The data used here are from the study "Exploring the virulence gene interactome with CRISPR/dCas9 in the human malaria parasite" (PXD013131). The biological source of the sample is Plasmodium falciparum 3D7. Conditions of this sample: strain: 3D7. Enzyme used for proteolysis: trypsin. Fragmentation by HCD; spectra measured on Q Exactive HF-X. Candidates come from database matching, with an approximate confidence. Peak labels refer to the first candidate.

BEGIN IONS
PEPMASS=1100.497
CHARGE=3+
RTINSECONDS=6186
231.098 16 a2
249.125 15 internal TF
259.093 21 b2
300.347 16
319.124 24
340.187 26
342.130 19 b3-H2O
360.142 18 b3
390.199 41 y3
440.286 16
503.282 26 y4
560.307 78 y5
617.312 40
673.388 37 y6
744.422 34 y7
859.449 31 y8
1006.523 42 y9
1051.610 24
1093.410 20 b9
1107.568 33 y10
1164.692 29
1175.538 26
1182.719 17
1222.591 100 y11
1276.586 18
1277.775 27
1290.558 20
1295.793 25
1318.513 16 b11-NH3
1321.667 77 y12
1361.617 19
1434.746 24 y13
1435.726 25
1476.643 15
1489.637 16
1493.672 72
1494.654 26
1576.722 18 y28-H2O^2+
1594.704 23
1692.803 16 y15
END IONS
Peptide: EETFNNENDIEGNTEEIVDTFDALGLNEK
Assignment confidence: secure, 99%
PTMs: none
Chemical formula: C139H211N35O58
Theoretical neutral mass: 3298.4637 Da
Matched intensity: 58%
Bonds covered: 15 of 28
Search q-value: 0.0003
Source protein: RNA helicase (PF3D7_1468700, Q8IKF0)
Location: 5-33
Taxon: Plasmodium falciparum
Neutral mass: 3298.469 Da
Stretches of unproven order: F4-D9, I10-T14, N27-K29